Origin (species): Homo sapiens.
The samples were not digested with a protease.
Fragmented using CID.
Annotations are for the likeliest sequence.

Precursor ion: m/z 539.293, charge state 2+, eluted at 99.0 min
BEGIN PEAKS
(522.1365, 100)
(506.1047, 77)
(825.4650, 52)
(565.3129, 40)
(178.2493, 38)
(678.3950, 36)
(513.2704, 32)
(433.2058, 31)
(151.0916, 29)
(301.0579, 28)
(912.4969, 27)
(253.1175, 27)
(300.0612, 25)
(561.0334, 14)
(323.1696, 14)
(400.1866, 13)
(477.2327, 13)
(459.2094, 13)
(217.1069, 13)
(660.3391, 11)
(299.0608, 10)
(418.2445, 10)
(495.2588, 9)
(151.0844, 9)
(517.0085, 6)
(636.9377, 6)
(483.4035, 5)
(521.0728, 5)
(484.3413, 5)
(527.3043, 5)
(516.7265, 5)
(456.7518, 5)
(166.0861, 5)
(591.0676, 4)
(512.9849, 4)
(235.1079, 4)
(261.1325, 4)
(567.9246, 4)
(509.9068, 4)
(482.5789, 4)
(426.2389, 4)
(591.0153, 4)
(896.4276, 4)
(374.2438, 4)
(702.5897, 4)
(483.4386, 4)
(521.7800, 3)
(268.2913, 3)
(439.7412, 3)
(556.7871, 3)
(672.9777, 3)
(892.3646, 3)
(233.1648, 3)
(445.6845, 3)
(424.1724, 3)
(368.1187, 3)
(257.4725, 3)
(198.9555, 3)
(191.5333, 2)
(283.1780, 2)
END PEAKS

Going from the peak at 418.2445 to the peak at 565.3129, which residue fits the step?
The spacing of 147.0684 matches phenylalanine (F), whose residue mass is 147.0684.

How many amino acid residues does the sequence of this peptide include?
The peptide is 9 residues long.

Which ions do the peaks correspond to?
166.0861 (y_1 +F) | 253.1175 (y_2 +S) | 400.1866 (y_3 +F) | 513.2704 (y_4 +L) | 660.3391 (y_5 +F) | 418.2445 (b_4) | 565.3129 (b_5 +F) | 678.3950 (b_6 +L) | 825.4650 (b_7 +F) | 912.4969 (b_8 +S) | 456.7518 (b_8++) | 235.1079 (y_2-H2O) | 495.2588 (y_4-H2O)

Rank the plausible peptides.
KAFAFLFSF
How sure: 0.99